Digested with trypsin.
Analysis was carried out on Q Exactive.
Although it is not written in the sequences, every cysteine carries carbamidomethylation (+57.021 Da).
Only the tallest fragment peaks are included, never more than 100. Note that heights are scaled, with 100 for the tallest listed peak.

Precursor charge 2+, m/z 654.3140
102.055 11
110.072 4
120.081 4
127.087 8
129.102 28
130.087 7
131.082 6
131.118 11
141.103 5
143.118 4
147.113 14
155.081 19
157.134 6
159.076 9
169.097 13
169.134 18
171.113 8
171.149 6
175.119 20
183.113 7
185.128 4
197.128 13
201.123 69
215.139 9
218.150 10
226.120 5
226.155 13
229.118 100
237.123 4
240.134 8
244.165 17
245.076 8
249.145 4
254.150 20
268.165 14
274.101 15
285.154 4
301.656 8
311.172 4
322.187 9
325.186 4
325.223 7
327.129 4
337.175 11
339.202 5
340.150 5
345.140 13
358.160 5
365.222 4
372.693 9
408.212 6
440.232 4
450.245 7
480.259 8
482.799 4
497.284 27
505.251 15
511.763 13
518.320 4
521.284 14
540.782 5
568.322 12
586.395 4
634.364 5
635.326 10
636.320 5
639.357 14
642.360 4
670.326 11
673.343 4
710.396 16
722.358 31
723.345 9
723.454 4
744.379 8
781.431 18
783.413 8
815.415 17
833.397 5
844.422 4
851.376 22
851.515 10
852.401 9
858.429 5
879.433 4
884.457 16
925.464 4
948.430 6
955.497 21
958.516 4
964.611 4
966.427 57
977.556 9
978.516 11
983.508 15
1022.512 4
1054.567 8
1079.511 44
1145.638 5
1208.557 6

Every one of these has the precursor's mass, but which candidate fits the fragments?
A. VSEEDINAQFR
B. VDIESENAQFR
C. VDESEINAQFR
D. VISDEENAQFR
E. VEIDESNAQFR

Result: E, VEIDESNAQFR. Number of matched b and y ions: 6 for A, 6 for B, 6 for C, 6 for D and 10 for E.

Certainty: 99%
Peak assignments:
102.055,imm(E)
120.081,imm(F)
175.119,y1
201.123,a2
229.118,b2
322.187,y2
340.150,internal EID-H2O
358.160,internal EID
450.245,y3
521.284,y4
635.326,y5
722.358,y6
833.397,y7-H2O
966.427,y8
1079.511,y9
1208.557,y10
Probably co-isolated: SADALGAHGVVIAK, charge 2, m/z 654.87; its peaks: y1 147.113, b2 159.076, y2 218.150, b3 274.101, b4 345.140, y6 586.395, b8 723.345, y7 723.454, y9 851.515, b10 879.433